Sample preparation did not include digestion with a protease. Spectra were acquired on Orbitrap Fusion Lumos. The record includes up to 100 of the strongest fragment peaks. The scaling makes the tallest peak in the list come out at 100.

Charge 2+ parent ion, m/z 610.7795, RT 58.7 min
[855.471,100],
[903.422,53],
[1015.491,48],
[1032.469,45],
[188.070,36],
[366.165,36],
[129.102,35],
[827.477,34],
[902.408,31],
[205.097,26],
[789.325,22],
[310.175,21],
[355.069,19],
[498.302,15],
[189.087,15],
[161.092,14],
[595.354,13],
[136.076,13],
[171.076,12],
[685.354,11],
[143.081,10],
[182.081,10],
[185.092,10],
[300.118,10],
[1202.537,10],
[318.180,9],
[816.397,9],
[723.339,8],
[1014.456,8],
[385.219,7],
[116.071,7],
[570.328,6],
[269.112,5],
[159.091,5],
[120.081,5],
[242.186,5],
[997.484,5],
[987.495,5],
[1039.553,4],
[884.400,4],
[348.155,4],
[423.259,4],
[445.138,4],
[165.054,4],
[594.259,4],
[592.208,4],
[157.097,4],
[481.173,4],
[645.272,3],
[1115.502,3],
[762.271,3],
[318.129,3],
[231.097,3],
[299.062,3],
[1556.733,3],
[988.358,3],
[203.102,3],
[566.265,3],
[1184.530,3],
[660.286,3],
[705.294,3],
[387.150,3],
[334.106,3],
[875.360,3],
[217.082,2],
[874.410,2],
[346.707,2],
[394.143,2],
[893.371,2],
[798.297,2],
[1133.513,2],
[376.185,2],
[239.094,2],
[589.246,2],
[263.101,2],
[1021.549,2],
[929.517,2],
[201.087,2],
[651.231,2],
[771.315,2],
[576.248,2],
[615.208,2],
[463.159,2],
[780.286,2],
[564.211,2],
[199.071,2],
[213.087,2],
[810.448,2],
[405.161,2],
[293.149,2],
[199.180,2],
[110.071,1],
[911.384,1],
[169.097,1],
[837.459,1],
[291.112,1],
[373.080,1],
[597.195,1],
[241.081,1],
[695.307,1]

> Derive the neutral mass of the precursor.
The m/z less the proton mass (1.00728), all multiplied by 2, is 1219.544 Da.

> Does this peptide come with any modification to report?
The answer is no.

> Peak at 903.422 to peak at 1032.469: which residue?
The observed gap, 129.047, agrees with the residue mass of glutamate (E), 129.043.

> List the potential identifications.
STESMDFLKY, probability 99%

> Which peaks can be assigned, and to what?
mz,ion
120.081,imm F
136.076,imm Y
161.092,a2
171.076,b2-H2O
182.081,y1
189.087,b2
293.149,y2-NH3
300.118,b3-H2O
310.175,y2
318.129,b3
334.106,internal SMD
376.185,internal DFL
387.150,b4-H2O
394.143,internal MDF
405.161,b4
423.259,y3
481.173,internal SMDF
570.328,y4
651.231,b6
685.354,y5
780.286,b7-H2O
798.297,b7
816.397,y6
893.371,b8-H2O
903.422,y7
911.384,b8
1014.456,y8-H2O
1032.469,y8
1115.502,y9-H2O
1133.513,y9

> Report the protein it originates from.
Nardilysin (NRDC, O43847), residues 867 to 876.

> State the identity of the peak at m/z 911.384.
The ion b8 gives the peak at m/z 911.384; it corresponds to the first 8 residues (STESMDFL), charge 1+.